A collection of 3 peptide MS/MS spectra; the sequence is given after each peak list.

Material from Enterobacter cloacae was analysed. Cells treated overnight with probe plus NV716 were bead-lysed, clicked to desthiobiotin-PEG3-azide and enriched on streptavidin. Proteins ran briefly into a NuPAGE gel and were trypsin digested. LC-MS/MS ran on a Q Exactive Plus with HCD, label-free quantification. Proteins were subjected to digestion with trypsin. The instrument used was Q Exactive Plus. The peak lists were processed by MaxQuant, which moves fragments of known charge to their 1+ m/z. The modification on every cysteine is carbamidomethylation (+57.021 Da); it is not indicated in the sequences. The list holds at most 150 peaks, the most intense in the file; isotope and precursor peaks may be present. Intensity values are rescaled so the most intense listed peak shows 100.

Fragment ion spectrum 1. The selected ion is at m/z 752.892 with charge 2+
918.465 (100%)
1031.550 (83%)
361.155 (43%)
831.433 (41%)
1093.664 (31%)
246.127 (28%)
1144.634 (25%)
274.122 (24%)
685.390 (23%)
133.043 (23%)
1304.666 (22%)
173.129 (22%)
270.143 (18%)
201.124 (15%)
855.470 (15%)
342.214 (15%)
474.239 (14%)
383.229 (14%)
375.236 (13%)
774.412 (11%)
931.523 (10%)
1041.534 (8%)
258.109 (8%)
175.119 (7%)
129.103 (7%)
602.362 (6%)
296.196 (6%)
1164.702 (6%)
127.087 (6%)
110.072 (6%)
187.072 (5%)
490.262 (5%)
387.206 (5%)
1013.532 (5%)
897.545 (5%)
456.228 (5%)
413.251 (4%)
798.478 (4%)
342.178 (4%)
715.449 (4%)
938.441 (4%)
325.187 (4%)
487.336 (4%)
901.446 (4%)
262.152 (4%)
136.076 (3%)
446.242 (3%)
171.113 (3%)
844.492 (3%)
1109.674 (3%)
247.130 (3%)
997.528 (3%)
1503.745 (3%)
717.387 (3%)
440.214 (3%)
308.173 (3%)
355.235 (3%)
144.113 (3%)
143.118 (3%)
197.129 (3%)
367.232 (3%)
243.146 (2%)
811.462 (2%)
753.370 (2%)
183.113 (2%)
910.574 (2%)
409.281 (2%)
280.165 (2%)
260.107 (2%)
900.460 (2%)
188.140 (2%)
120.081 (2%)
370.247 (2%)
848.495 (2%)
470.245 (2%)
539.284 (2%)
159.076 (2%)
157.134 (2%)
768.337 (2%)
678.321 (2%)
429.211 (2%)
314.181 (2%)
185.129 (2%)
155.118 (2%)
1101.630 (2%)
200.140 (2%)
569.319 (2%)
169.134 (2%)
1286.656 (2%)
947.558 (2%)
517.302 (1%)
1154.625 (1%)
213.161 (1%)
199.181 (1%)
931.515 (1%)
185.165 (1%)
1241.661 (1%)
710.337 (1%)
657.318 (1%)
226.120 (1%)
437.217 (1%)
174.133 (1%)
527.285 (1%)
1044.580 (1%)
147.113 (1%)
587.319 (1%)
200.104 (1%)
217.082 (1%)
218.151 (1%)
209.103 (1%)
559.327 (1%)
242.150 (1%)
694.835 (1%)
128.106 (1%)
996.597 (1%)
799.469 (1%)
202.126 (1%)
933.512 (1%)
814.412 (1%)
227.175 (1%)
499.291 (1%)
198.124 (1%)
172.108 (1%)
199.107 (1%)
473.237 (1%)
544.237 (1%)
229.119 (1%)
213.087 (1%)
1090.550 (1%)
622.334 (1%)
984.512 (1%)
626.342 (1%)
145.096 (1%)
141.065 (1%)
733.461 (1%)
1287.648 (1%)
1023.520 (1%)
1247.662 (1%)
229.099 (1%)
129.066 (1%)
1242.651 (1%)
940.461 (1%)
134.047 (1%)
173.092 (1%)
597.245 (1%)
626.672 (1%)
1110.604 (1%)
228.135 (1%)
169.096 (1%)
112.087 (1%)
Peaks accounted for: 175.119 = y1 +R, 262.152 = y2 +S, 375.236 = y3 +L, 490.262 = y4 +D, 717.387 = y6 +NI, 774.412 = y7 +G, 831.433 = y8 +G, 918.465 = y9 +S, 1031.550 = y10 +I, 1144.634 = y11 +I, 1304.666 = y12 +C, 201.124 = b2 +TV, 361.155 = b3 +C, 474.239 = b4 +I, 587.319 = b5 +I, 473.237 = y4-NH3, 814.412 = y8-NH3, 900.460 = y9-H2O, 901.446 = y9-NH3, 1013.532 = y10-H2O, 1286.656 = y12-H2O, 183.113 = b2-H2O, 456.228 = b4-H2O, 569.319 = b5-H2O, 173.129 = a2, 446.242 = a4, 559.327 = a5, 199.181 = int(II-CO), 200.140 = int(NI-CO), 227.175 = int(II), 228.135 = int(NI), 229.119 = int(ID), 246.127 = int(CI-CO), 260.107 = int(VC), 274.122 = int(CI), 342.178 = int(GGNI), 387.206 = int(CII), 112.087 = R-NH3 immonium, 133.043 = C(cam) immonium, 134.047 = C(cam) immonium iso1, 174.133 = a2 iso1, 202.126 = b2 iso1, 247.130 = int(CI-CO) iso1, 1287.648 = y12-H2O iso1
Peptide: TVCIISGGNIDLSR (0.99)

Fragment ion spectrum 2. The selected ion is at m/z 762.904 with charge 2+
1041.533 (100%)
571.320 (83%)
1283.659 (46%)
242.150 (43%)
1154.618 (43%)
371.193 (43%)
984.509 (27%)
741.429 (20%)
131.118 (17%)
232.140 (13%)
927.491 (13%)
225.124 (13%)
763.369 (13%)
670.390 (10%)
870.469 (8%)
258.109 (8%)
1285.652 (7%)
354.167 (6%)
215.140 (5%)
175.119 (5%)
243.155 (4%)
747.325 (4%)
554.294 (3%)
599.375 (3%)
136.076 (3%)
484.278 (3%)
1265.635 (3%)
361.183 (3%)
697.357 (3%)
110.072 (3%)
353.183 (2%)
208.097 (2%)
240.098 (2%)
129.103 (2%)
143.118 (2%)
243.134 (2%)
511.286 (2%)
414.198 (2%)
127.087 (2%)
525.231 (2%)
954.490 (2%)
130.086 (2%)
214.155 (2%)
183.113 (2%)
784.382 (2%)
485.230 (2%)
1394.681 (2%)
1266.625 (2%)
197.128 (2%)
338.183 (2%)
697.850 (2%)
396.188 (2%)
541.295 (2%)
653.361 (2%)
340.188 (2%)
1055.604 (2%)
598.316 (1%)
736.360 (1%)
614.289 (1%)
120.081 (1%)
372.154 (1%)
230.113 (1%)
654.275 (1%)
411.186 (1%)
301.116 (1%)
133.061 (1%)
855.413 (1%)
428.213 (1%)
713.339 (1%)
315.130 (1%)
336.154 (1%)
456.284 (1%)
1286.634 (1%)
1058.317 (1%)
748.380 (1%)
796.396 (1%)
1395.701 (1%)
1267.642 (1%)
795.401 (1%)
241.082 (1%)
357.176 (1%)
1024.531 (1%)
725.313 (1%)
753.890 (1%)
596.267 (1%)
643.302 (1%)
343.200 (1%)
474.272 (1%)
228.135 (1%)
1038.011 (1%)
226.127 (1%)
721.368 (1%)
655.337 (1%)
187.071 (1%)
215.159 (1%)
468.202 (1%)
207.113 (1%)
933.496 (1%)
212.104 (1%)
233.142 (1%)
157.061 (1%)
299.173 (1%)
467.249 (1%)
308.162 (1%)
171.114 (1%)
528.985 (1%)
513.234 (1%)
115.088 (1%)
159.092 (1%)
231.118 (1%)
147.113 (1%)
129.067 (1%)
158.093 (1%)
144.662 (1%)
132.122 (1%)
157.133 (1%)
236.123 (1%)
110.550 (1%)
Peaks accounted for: 175.119 = y1 +R, 232.140 = y2 +G, 361.183 = y3 +E, 474.272 = y4 +L, 571.320 = y5 +P, 670.390 = y6 +V, 741.429 = y7 +A, 870.469 = y8 +E, 927.491 = y9 +G, 984.509 = y10 +G, 1041.533 = y11 +G, 1154.618 = y12 +L, 1283.659 = y13 +E, 242.150 = b2 +LQ, 371.193 = b3 +E, 484.278 = b4 +L, 541.295 = b5 +G, 598.316 = b6 +G, 655.337 = b7 +G, 784.382 = b8 +E, 855.413 = b9 +A, 954.490 = b10 +V, 158.093 = y1-NH3, 554.294 = y5-NH3, 653.361 = y6-NH3, 1394.681 = y14-NH3, 697.357 = y14-H2O++, 697.850 = y14-NH3++, 225.124 = b2-NH3, 353.183 = b3-H2O, 354.167 = b3-NH3, 467.249 = b4-NH3, 214.155 = a2, 343.200 = a3, 456.284 = a4, 143.118 = int(LG-CO), 171.114 = int(LG), 187.071 = int(GE), 197.128 = int(VP), 215.140 = int(EL-CO), 228.135 = int(LGG), 230.113 = int(QE-CO), 240.098 = int(QE-H2O), 243.134 = int(EL), 258.109 = int(QE), 301.116 = int(GGGE), 315.130 = int(GGEA), 340.188 = int(PLE), 357.176 = int(ELGG), 428.213 = int(QELG), 226.127 = b2-NH3 iso1, 233.142 = y2 iso1, 243.155 = b2 iso1
Peptide: LQELGGGEAVPLEGR (0.99)

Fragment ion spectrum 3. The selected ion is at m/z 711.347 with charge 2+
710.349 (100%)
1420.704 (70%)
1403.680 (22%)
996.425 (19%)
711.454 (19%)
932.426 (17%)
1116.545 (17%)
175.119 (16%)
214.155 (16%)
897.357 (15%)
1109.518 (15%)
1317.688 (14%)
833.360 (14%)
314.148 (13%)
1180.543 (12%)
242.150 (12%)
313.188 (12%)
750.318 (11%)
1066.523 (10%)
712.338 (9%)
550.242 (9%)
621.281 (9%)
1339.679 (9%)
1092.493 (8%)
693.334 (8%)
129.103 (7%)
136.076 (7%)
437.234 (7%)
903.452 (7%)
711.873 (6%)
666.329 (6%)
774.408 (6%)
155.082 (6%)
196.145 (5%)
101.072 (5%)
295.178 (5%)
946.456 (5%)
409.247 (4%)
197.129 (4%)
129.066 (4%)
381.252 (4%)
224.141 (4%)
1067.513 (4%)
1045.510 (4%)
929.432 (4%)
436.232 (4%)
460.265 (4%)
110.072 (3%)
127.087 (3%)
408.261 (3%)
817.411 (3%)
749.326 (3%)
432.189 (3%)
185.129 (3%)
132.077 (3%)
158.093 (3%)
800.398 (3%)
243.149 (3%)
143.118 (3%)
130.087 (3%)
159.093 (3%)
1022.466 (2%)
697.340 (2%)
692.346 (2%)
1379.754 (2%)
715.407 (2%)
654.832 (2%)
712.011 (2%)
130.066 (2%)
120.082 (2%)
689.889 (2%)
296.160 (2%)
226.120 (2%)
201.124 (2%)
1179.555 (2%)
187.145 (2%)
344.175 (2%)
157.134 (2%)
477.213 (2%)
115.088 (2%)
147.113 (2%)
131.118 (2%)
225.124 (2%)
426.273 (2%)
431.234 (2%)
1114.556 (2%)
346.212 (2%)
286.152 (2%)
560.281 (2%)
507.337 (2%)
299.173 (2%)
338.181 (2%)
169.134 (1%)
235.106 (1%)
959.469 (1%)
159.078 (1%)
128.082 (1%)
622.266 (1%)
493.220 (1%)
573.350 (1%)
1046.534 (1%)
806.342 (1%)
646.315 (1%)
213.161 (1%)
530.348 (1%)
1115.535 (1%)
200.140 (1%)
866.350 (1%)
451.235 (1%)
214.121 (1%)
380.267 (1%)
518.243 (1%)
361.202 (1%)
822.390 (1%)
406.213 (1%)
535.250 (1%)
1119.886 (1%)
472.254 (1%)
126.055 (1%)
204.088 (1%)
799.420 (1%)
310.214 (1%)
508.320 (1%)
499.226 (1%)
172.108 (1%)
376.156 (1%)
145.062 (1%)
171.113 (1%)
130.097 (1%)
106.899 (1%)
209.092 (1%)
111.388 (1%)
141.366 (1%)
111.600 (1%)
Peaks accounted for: 175.119 = y1 +R, 493.220 = y4 +GCT, 550.242 = y5 +G, 621.281 = y6 +A, 750.318 = y7 +E, 897.357 = y8 +M[+15.9949], 996.425 = y9 +V, 1109.518 = y10 +I, 1180.543 = y11 +A, 242.150 = b2 +QI, 313.188 = b3 +A, 426.273 = b4 +I, 158.093 = y1-NH3, 833.360 = y8-CH4SO, 932.426 = y9-CH4SO, 1045.510 = y10-CH4SO, 1092.493 = y10-NH3, 1116.545 = y11-CH4SO, 224.141 = b2-H2O, 225.124 = b2-NH3, 295.178 = b3-H2O, 296.160 = b3-NH3, 408.261 = b4-H2O, 409.247 = b4-NH3, 507.337 = b5-H2O, 508.320 = b5-NH3, 101.072 = a1, 214.155 = a2, 376.156 = int(VM[+15.9949]E), 431.234 = int(AIVM[+15.9949])
Peptide: QIAIVM[+15.9949]EAGGCTR (0.99)